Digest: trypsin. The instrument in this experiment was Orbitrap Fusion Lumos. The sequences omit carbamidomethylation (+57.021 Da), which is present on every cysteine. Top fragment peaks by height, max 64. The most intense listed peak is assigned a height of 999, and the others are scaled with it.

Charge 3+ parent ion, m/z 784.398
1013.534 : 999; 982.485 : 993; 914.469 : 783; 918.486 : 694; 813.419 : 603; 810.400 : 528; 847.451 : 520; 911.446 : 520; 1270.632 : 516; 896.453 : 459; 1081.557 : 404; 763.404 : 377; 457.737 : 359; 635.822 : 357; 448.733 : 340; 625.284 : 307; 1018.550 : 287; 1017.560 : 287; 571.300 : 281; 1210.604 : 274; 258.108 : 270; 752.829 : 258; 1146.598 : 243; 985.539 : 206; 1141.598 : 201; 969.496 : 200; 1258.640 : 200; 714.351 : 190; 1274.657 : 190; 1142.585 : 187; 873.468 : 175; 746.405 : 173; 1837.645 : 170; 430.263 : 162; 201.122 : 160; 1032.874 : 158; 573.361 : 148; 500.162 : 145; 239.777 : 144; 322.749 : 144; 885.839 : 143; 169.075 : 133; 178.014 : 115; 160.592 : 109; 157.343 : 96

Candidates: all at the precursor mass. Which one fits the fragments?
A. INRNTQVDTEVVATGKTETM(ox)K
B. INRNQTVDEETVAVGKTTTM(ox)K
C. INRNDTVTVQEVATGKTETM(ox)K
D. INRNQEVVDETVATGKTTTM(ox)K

C, namely INRNDTVTVQEVATGKTETM(ox)K. Matched b and y ion counts: 8 for A, 0 for B, 15 for C and 0 for D.

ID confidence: 99%
Annotation:
m/z 201.12: internal TV
m/z 258.11: internal QE
m/z 448.73: b8-18^2
m/z 457.74: b8^2
m/z 571.30: b10^2
m/z 625.28: y5
m/z 635.82: b11^2
m/z 714.35: b6
m/z 746.41: y7-64
m/z 810.40: y7
m/z 813.42: b7
m/z 847.45: y8-64
m/z 896.45: b8-18
m/z 911.45: y8
m/z 914.47: b8
m/z 918.49: y9-64
m/z 982.49: y9
m/z 985.54: a9
m/z 1013.53: b9
m/z 1017.56: y10-64
m/z 1081.56: y10
m/z 1141.60: b10
m/z 1146.60: y11-64
m/z 1210.60: y11
m/z 1270.63: b11
m/z 1274.66: y12-64